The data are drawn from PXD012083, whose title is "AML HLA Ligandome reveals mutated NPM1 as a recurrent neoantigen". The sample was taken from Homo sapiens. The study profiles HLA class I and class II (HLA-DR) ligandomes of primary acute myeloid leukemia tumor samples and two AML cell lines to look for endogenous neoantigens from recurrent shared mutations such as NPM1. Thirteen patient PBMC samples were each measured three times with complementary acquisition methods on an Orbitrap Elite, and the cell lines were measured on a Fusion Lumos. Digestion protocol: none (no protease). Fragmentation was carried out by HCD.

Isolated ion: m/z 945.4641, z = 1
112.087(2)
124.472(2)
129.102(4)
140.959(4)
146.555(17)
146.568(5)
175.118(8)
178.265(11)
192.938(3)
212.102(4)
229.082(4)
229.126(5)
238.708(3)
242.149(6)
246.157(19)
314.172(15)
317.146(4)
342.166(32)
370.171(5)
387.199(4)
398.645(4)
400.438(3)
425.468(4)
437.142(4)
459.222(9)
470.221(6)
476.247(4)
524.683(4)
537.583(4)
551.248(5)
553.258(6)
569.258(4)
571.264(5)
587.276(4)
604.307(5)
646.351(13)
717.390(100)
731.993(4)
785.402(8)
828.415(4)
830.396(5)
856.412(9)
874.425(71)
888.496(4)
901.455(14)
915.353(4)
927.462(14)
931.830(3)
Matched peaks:
m/z 112.09: immonium R-NH3
m/z 229.08: b2+
m/z 242.15: int IQ
m/z 246.16: y2+
m/z 314.17: a3+
m/z 342.17: b3+
m/z 387.20: int TER
m/z 459.22: y4-NH3+
m/z 470.22: b4+
m/z 476.25: y4+
m/z 553.26: b5-H2O+
m/z 571.26: b5+
m/z 587.28: y5-NH3+
m/z 604.31: y5+
m/z 717.39: y6+
m/z 856.41: b7+
m/z 927.46: prec-H2O+
Candidates, best first:
  (+42.01)-ADIQTERA (prob. 0.99)
PTMs: acetylation on the N-terminus | Formula: C38H64N12O16 | Precursor error: +0.5 ppm | Share of listed intensity explained: 51% | Bonds covered: 6 of 7 | Source protein: Small ribosomal subunit protein uS17 (RPS11, P62280) | Location: 2-9 | Observed mass: 944.457 Da | Residues whose order the peaks leave open: A1-D2